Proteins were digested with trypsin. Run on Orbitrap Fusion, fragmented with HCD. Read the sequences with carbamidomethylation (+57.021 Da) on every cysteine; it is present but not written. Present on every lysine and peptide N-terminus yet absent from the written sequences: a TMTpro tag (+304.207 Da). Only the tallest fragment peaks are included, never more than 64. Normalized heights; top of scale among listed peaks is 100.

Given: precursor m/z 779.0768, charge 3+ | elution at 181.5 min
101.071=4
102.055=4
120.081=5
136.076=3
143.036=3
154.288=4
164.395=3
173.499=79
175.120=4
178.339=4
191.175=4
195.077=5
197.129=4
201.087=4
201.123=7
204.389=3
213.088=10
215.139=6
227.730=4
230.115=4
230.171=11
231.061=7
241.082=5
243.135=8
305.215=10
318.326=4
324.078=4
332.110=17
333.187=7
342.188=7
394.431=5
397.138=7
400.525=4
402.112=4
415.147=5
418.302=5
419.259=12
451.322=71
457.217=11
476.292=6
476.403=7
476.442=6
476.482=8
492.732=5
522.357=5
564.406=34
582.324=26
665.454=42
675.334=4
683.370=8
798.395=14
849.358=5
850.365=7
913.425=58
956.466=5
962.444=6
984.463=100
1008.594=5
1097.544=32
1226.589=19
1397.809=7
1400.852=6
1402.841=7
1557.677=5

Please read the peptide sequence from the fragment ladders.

Converting the precursor at m/z 779.0768 (3+) to neutral mass gives 2334.209 Da.

y ladder from the C-terminus, baseline water + proton = 19.018:
y1 451.322: +432.304 = K(+304.21)
y2 564.406: +113.084 = L/I
y3 665.454: +101.048 = T
y ion 1008.594: +343.140 = a gap (residues unknown)
From the final y ion to the full peptide (MH+): 1326.62 = a gap (residues unknown)

b ions, from the N-terminus, starting at a proton (1.007):
b1 419.259: +418.252 = N with the terminal +304.21
b2 582.324: +163.065 = Y
b3 683.370: +101.046 = T
b4 798.395: +115.025 = D
b5 913.425: +115.030 = D
b6 984.463: +71.038 = A
b7 1097.544: +113.081 = L/I
b8 1226.589: +129.045 = E

The complement of y 1008.594 lies 101.04 from b 1226.589: T

That gives NYTDDALET[343.140 Da]TLK; these steps do not settle the rest. Mass does not tell L from I, so L stands for either.

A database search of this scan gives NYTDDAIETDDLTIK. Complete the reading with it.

Gap 343.140 -> DDL (343.138)
The peptide's calculated mass is 2334.209 Da.

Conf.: 0.99
Fragment assignments: 984.463 is b6 | 451.322 is y1 | 913.425 is b5 | 665.454 is y3 | 564.406 is y2 | 1097.544 is b7 | 582.324 is b2 | 1226.589 is b8 | 332.110 is internal TDD | 798.395 is b4 | 419.259 is b1 | 305.215 is intact tag | 243.135 is internal IE | 683.370 is b3 | 231.061 is internal DD | 215.139 is internal LT | 1008.594 is y6 | 956.466 is a6 | 197.129 is internal LT-H2O | 102.055 is imm(E) | 136.076 is imm(Y)